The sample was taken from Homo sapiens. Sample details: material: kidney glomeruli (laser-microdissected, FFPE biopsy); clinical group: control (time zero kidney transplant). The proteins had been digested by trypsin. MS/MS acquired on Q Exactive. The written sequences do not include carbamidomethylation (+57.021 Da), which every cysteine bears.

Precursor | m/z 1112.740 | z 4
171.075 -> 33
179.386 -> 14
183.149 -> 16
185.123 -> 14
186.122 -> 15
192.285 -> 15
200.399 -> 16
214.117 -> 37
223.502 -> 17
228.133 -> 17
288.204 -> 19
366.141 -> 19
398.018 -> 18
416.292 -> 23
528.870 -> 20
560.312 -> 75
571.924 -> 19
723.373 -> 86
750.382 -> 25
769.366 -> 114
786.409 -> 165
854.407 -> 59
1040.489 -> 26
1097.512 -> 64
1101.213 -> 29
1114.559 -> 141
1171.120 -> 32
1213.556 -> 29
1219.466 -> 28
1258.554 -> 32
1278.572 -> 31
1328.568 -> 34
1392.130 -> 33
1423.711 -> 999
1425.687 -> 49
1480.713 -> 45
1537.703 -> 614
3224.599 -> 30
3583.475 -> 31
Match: AMYDYSAQDEDEVSFRDGDYIVNVQPIDDGWMYGTVQR (60%); or anything else (40%)
Observed mass: 4446.931 Da
What each peak is:
366.141	b3
560.312	y5
723.373	y6
854.407	y7
1040.489	y8
1097.512	y9
1213.556	y21++
1537.703	y13